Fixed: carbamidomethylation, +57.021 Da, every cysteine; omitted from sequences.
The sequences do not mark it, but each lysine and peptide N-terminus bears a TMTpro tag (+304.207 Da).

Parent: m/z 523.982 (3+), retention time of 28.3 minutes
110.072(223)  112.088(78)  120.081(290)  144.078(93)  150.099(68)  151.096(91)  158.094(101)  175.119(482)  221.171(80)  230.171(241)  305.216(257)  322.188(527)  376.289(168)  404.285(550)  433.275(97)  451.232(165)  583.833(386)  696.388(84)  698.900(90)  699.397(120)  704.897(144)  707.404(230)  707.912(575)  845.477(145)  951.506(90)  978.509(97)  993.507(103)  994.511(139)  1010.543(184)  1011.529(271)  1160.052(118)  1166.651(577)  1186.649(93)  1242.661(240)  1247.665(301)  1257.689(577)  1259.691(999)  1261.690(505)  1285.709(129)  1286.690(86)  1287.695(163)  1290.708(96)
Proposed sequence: VPGKEEFR [95%]
Modified residues: only the fixed ones; Elemental formula: C59[13C]14H118N14[15N]4O19; Explained intensity: 36%; Protein: Syndetin (Vps50, Q8CI71); Protein positions: 31-38; Measured neutral mass: 1568.924 Da; Stretches of unproven order: P2-E5
Peak annotations:
175.119 → y1
322.188 → y2
451.232 → y3
1166.651 → y7
583.833 → y7^2+
404.285 → b1
158.094 → y1-17
376.289 → a1
112.088 → immonium R-17
120.081 → immonium F
305.216 → whole tag

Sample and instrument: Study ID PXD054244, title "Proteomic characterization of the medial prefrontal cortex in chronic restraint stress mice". Sample species: Mus musculus. Recorded for this sample: material: medial prefrontal cortex. The proteins underwent trypsin digestion. Run on Orbitrap Fusion Lumos.